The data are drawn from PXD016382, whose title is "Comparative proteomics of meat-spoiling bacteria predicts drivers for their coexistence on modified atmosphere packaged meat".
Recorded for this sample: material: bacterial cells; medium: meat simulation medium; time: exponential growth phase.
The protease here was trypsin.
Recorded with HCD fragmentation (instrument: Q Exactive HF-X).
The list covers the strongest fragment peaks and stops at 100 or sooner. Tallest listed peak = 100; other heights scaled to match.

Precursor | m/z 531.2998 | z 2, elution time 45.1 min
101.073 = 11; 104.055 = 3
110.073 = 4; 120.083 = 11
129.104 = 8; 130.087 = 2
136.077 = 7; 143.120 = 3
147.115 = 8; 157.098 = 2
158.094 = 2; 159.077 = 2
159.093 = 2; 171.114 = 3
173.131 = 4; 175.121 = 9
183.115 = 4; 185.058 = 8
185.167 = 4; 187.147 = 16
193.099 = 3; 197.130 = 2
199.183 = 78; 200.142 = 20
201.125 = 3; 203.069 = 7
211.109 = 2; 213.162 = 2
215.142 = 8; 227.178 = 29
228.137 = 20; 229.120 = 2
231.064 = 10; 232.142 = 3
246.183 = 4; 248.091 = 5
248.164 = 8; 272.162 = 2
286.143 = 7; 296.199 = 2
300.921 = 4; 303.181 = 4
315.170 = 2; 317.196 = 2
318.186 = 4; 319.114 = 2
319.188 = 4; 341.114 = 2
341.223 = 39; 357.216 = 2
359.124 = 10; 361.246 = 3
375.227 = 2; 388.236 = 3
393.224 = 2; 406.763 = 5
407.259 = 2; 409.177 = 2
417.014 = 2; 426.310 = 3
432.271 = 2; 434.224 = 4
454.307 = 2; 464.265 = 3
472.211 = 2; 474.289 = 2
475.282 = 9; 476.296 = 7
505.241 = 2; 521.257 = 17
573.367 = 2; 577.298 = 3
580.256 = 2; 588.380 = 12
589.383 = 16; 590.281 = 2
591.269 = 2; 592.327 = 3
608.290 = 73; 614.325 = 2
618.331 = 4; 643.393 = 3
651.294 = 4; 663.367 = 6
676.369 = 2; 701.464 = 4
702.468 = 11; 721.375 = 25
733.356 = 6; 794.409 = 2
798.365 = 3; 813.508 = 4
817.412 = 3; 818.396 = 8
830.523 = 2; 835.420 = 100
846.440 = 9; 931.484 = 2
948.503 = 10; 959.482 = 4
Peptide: IINISSMAGR (confidence 99%)
Modified residues: none; Chemical formula: C44H80N14O14S; Bond coverage: 9 of 9; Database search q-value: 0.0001; Measured neutral mass: 1060.585 Da
Fragment assignments:
- immonium M, 104.055
- y(1)-NH3, 158.094
- internal IS-CO, 173.131
- y(1), 175.121
- internal IS-H2O, 183.115
- a(2), 199.183
- internal IN-CO, 200.142
- internal IS, 201.125
- b(2), 227.178
- internal IN, 228.137
- y(2), 232.142
- y(3), 303.181
- internal NIS, 315.170
- b(3), 341.223
- a(4), 426.310
- y(4), 434.224
- b(4), 454.307
- y(5), 521.257
- y(6)-H2O, 590.281
- y(6)-NH3, 591.269
- y(6), 608.290
- y(7), 721.375
- y(8)-H2O, 817.412
- y(8)-NH3, 818.396
- y(8), 835.420
- y(9)-NH3, 931.484
- y(9), 948.503
Apparently also in the isolation window: HEQNAAFMAQAFAR [z=3] - y(4) 464.265, b(5) 580.256, y(5) 592.327, b(6) 651.294, y(6) 663.367, y(7) 794.409, b(7) 798.365